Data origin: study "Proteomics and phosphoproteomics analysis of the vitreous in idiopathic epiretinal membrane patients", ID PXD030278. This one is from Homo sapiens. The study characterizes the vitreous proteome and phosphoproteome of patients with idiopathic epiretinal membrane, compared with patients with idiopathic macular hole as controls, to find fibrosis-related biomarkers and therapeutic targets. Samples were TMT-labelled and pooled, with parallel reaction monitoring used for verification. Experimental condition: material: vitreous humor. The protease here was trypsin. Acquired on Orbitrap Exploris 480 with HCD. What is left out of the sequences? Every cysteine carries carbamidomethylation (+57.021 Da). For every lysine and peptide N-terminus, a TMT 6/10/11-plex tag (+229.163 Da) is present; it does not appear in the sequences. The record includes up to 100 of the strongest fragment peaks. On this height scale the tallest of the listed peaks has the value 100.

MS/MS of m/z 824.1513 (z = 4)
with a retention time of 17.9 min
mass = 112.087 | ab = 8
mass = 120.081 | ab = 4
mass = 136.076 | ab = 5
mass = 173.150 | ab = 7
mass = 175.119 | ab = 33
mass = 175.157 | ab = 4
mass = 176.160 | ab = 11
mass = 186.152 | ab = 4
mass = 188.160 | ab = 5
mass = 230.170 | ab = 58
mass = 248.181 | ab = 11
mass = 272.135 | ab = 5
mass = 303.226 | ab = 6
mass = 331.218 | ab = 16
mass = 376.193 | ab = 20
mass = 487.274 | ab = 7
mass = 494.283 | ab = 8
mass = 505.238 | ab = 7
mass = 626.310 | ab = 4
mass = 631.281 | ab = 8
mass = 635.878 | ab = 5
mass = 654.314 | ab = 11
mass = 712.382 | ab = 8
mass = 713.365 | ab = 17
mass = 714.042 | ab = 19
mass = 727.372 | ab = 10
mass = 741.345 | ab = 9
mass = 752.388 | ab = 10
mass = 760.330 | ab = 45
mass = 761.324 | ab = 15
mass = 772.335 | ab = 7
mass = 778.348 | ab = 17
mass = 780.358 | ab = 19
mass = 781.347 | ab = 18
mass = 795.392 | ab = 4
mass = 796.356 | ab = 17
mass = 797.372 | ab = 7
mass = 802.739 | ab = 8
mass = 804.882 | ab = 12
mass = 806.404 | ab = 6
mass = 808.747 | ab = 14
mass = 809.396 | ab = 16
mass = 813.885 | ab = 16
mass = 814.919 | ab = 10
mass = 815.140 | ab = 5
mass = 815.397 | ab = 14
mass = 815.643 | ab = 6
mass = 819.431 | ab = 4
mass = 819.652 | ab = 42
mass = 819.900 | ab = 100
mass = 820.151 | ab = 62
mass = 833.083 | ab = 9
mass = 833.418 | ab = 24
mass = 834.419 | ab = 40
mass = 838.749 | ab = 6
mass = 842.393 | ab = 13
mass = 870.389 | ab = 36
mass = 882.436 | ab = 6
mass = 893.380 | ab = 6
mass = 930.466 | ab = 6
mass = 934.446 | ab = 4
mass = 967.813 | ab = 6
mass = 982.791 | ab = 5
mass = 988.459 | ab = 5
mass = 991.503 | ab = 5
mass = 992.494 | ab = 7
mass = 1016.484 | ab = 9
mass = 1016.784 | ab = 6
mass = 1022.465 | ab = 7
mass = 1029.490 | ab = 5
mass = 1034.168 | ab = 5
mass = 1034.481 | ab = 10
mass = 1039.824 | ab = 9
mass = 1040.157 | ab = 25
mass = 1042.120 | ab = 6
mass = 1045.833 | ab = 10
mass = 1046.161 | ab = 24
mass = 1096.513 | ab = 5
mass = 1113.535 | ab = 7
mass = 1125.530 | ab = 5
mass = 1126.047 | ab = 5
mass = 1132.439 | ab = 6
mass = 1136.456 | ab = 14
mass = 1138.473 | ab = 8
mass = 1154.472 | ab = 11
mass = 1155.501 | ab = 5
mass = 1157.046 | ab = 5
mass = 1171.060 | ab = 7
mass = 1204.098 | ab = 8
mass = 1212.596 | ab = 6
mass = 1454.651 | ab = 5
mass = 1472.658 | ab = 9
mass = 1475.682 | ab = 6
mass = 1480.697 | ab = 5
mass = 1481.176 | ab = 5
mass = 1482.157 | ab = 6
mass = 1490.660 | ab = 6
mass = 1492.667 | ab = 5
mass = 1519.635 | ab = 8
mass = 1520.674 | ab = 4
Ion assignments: -
Rank 1: none found
Neutral mass: 3292.576 Da